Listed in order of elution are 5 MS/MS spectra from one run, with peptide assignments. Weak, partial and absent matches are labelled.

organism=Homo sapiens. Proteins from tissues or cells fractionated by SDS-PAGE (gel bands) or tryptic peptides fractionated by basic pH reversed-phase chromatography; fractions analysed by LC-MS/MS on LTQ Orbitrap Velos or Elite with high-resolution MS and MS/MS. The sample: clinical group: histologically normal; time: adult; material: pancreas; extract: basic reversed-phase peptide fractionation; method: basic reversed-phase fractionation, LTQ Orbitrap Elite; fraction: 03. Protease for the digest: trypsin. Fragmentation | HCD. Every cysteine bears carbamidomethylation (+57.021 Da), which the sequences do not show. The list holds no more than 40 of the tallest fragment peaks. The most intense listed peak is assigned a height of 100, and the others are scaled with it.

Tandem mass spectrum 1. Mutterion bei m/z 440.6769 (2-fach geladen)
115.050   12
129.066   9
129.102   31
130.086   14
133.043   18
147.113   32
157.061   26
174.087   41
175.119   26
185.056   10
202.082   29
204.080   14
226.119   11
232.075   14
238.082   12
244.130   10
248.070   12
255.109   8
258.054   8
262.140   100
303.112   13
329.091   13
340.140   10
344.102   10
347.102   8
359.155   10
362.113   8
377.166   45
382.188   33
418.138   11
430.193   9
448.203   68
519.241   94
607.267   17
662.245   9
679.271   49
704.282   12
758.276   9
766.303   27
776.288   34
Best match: NSCAADDK
Certainty: 99%
Assignments: y1 at 147.113; y2 at 262.140; y3 at 377.166; y4 at 448.203; y5 at 519.241; y6 at 679.271; y6^2+ at 340.140; y7 at 766.303; b2 at 202.082; b3 at 362.113; y1-18 at 129.102; y1-17 at 130.086; y2-18 at 244.130; y3-18 at 359.155; y4-18 at 430.193; y6-17 at 662.245; b2-17 at 185.056; b3-18 at 344.102; a2 at 174.087; int. CA-28 at 204.080; int. CA at 232.075; int. SC at 248.070; int. CAA at 303.112; int. CAAD at 418.138; immonium C(cam) at 133.043

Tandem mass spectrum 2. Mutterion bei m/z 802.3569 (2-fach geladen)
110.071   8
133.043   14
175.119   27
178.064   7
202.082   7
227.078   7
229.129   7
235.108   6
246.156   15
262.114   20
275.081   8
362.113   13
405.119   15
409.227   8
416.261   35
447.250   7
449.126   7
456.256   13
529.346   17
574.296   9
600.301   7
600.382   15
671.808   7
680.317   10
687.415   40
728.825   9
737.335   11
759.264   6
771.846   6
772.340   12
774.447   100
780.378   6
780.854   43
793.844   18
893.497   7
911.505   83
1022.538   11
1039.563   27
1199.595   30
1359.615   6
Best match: (+43.01)-SNCCQHSSALGLAR
Certainty: 99%
Assignments: y1 at 175.119; y2 at 246.156; y4 at 416.261; y5 at 529.346; y6 at 600.382; y7 at 687.415; y8 at 774.447; y9 at 911.505; y9^2+ at 456.256; y10 at 1039.563; y11 at 1199.595; y11^2+ at 600.301; y12 at 1359.615; y12^2+ at 680.317; y13^2+ at 737.335; b3 at 405.119; y2-17 at 229.129; y9-18 at 893.497; y9-18^2+ at 447.250; y10-17 at 1022.538; y12-17^2+ at 671.808; y13-17^2+ at 728.825; b2-18 at 227.078; precursor-17^2+ at 793.844; int. NC at 275.081; int. CCQ at 449.126; immonium H at 110.071; immonium C(cam) at 133.043

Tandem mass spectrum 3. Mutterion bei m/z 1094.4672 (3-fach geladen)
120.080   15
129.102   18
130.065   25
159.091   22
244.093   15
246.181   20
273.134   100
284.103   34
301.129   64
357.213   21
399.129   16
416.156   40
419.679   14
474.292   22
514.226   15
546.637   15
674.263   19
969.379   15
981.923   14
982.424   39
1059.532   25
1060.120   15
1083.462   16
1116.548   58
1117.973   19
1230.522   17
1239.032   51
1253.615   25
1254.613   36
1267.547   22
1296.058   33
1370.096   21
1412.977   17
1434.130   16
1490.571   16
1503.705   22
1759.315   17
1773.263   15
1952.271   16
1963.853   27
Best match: NWDAGFGGPGASSN(+0.98)PCSDSYHGPSANSEVEVK
Certainty: 85%
Other contenders: none of these [15%]
Assignments: y2 at 246.181; y4 at 474.292; y10 at 1059.532; y11 at 1116.548; y12 at 1253.615; y14 at 1503.705; y18^2+ at 981.923; y24^2+ at 1239.032; y25^2+ at 1267.547; y26^2+ at 1296.058; b2 at 301.129; b3 at 416.156; y1-18 at 129.102; y3-18 at 357.213; y21-17^2+ at 1117.973; y24-17^2+ at 1230.522; b2-17 at 284.103; b3-17 at 399.129; b6-17 at 674.263; a2 at 273.134; int. DAG at 244.093; immonium F at 120.080; immonium W at 159.091; y12 iso1 at 1254.613

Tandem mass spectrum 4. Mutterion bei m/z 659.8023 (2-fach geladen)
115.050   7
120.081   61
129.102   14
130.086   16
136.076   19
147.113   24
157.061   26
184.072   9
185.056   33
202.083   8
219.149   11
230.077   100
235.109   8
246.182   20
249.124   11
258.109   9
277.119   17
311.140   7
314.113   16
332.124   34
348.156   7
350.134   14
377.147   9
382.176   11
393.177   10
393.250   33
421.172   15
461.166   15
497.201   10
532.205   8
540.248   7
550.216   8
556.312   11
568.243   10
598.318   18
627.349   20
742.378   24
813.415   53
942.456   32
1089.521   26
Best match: NN(+0.98)FEADAYFVK
Certainty: 60%
Other contenders: N(+0.98)NFEADAYFVK [35%]
Assignments for the leading candidate: y1 at 147.113; y2 at 246.182; y3 at 393.250; y4 at 556.312; y5 at 627.349; y6 at 742.378; y7 at 813.415; y8 at 942.456; y9 at 1089.521; b2 at 230.077; b3 at 377.147; y1-18 at 129.102; y1-17 at 130.086; a2 at 202.083; int. AY at 235.109; int. FE-28 at 249.124; int. ADA at 258.109; int. FE at 277.119; int. YF at 311.140; int. FEA at 348.156; int. DAY at 350.134; int. AYF at 382.176; int. ADAY at 421.172; int. DAYF at 497.201; immonium F at 120.081; immonium Y at 136.076

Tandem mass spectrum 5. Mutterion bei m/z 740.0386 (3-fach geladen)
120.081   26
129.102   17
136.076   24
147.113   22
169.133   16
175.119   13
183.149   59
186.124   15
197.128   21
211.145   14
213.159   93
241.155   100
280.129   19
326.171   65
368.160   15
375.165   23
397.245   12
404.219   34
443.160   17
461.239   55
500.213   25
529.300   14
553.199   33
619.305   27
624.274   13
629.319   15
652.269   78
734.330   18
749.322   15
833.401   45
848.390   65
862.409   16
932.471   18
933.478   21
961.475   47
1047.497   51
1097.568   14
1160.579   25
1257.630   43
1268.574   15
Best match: GN(+0.98)QHDVPVIPLDVVDNQTEK
Certainty: 65%
Other contenders: GNQ(+0.98)HDVPVIPLDVVDNQTEK [30%]
Assignments for the leading candidate: y1 at 147.113; y5 at 619.305; y6 at 734.330; y7 at 833.401; y8 at 932.471; y9 at 1047.497; y10 at 1160.579; y11 at 1257.630; y11^2+ at 629.319; b5 at 553.199; b6 at 652.269; b7 at 749.322; b7^2+ at 375.165; b8 at 848.390; b9 at 961.475; y1-18 at 129.102; a6 at 624.274; a9 at 933.478; int. VP-28 at 169.133; int. IP-28 at 183.149; int. VP at 197.128; int. IP at 211.145; int. VI at 213.159; int. PLD at 326.171